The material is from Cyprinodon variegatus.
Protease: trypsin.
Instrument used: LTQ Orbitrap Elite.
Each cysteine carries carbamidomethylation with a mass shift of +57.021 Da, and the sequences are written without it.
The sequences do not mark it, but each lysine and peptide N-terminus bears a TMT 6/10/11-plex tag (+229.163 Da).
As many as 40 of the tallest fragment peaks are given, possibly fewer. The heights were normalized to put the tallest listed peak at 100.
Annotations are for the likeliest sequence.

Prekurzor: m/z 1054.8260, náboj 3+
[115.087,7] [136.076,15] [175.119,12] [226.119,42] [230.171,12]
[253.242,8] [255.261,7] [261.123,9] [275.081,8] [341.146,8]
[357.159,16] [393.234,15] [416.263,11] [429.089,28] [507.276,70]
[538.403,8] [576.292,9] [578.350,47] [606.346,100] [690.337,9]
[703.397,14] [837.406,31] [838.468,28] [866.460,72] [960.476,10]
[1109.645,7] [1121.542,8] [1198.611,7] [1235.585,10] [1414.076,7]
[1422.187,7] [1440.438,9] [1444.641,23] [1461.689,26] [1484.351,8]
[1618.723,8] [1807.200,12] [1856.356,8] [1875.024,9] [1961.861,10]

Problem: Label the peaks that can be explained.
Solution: 175.12 y1; 416.26 y3; 576.29 y4; 690.34 y5; 837.41 y6; 1121.54 y9; 1235.59 y10; 1461.69 y12; 393.23 b1; 507.28 b2; 606.35 b3; 703.40 b4; 866.46 b5; 1444.64 y12-NH3; 578.35 a3; 838.47 a5; 226.12 int. PQ; 261.12 int. PY; 275.08 int. NC; 341.15 int. PEN; 357.16 int. PQM; 136.08 imm Y; 230.17 cleaved tag

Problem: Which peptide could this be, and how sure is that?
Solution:
- YNVPYPQMYSNDPENGNIFNCIQR (high, 99%)

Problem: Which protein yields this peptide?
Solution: Glutathione S-transferase 3, mitochondrial (A0A3Q2DYN7), residues 36 to 59.